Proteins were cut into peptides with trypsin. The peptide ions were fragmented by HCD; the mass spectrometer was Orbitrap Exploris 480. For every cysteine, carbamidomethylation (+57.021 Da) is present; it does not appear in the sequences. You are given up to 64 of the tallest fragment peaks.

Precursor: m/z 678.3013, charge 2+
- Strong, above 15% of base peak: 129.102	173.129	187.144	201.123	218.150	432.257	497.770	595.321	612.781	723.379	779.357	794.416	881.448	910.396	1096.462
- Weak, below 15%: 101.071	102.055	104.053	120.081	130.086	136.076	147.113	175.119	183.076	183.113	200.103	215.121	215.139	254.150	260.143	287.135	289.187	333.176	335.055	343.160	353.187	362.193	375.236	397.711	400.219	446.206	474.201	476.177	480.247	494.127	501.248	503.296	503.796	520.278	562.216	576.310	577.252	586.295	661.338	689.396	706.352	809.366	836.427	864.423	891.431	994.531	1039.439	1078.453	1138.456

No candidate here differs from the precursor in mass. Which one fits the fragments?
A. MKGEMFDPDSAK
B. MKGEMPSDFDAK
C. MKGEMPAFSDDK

B
Match counts for b and y ions: 11 for A, 13 for B and 9 for C.

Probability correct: 99%
Fragment ions: y1-H2O = 129.102, y10 = 1096.462, y7 = 779.357, y2-NH3 = 201.123, y2 = 218.150, y11^2 = 612.781, y8 = 910.396, b2 = 260.143, imm M = 104.053, y1 = 147.113, y4 = 480.247, imm F = 120.081, int(PSDFD) = 562.216, b5 = 577.252, b4 = 446.206, b10 = 1138.456, y1-NH3 = 130.086, y9 = 1039.439, y3 = 333.176, y10-H2O = 1078.453, imm E = 102.055